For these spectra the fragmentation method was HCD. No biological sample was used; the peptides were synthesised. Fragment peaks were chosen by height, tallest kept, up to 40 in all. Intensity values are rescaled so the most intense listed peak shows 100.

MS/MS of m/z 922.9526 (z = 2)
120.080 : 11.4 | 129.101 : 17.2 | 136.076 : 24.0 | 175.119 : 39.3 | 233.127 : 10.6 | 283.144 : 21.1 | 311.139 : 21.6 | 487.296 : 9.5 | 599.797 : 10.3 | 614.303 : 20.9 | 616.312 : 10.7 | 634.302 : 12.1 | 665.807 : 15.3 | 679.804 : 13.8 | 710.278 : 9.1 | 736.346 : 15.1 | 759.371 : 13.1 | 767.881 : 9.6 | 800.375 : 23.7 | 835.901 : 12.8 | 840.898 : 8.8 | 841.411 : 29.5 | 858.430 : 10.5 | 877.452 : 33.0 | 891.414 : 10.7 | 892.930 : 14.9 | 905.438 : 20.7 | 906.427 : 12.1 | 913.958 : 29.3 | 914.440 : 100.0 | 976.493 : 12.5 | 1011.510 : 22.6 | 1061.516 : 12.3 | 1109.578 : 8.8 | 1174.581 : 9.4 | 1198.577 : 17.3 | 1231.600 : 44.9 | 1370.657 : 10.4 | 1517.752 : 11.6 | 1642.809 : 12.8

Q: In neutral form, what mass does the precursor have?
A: 1843.891 Da, found by subtracting 1.00728 from the m/z and multiplying the difference by 2.

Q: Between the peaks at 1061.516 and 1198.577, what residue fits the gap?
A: Gap of 137.061 observed, consistent with residue mass 137.059 for histidine (H).

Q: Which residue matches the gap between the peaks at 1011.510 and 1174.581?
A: The difference is 163.071, which corresponds to tyrosine (Y), residue mass 163.063.

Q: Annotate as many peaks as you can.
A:
y1 +R 175.119
y4 +LQA 487.296
y7 +GHC[+57.0215] 841.411
y9 +GL 1011.510
y10 +Y 1174.581
y11 +G 1231.600
y11 2+ 616.312
y13 2+ +FR 767.881
b2 +FY 311.139
b4 +FR 614.303
b7 +GYG 891.414
b9 +LG 1061.516
b10 +H 1198.577
b10 2+ 599.797
b11 2+ +C[+57.0215] 679.804
b12 2+ +L 736.346
b13 2+ +Q 800.375
b14 2+ +A 835.901
y12-NH3 1370.657
y13-NH3 1517.752
y13-NH3 2+ 759.371
y14-NH3 2+ 840.898
a2 283.144
precursor-H2O 2+ 913.958
precursor-NH3 2+ 914.440
imm F 120.080
imm Y 136.076

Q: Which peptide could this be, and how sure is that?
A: FYFRGYGLGHC[+57.0215]LQAR
P(correct): 99%

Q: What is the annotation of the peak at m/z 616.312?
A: The annotation at m/z 616.312 is y11 2+, which stands for the last 11 residues (GYGLGHCLQAR), charge 2+.

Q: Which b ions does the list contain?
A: b2, b4, b7, b9, b10, b11, b12, b13 and b14.

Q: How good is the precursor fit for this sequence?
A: m/z (calc) = 922.9543; error = -1.8 ppm.

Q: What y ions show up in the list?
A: y1, y4, y7, y9, y10, y11 and y13.